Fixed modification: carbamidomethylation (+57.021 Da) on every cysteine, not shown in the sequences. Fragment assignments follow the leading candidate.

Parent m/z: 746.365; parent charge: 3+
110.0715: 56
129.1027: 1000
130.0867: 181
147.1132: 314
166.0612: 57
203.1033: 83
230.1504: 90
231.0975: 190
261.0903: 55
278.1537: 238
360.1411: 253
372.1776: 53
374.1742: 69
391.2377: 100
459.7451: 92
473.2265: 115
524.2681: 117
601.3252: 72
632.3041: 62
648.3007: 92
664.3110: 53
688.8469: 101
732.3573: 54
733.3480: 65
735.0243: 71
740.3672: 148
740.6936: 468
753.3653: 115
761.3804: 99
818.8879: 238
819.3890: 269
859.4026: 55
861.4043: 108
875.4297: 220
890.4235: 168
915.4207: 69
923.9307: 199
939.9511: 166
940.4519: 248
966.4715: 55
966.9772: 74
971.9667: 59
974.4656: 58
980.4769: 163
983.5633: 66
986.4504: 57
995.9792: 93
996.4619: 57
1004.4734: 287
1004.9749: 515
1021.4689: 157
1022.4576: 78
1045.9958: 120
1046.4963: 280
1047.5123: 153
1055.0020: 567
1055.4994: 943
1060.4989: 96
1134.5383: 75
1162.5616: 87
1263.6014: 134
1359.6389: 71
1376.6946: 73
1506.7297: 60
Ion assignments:
  147.1132 y1 +K
  278.1537 y2 +M
  391.2377 y3 +L
  459.7451 y7^2
  524.2681 y8^2 +E
  1162.5616 y9 +D
  1263.6014 y10 +T
  632.3041 y10^2
  1376.6946 y11 +L
  688.8469 y11^2
  753.3653 y12^2 +E
  818.8879 y13^2 +M
  875.4297 y14^2 +L
  939.9511 y15^2 +E
  1004.4734 y16^2 +E
  1055.0020 y17^2 +T
  230.1504 b2 +KT
  601.3252 b5 +EEL
  732.3573 b6 +M
  861.4043 b7 +E
  859.4026 b14^2
  923.9307 b15^2 +E
  980.4769 b16^2 +L
  1045.9958 b17^2 +M
  129.1027 y1-H2O
  130.0867 y1-NH3
  915.4207 b15-NH3^2
  971.9667 b16-NH3^2
  740.3672 p-H2O^3
  740.6936 p-NH3^3
  203.1033 internal TE-CO
  231.0975 internal TE
  261.0903 internal ME
  360.1411 internal TEE
  372.1776 internal EEL
  374.1742 internal ELM
  473.2265 internal TEEL
  819.3890 y13^2+i
  940.4519 y15^2+i
  1004.9749 y16^2+i
  1046.4963 b17^2+i
  1055.4994 y17^2+i
Peptide call: KTEELMELTDEQRNELMK
Confidence: confident, 99%
Mods: none; Elemental formula: C92H157N25O35S2; Bonds covered: 15 of 17; From protein: Ubiquitin carboxyl-terminal hydrolase 47 (USP47, Q96K76); Stretches of unproven order: Q12-N14

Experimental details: Sample from Homo sapiens. These are HCD spectra.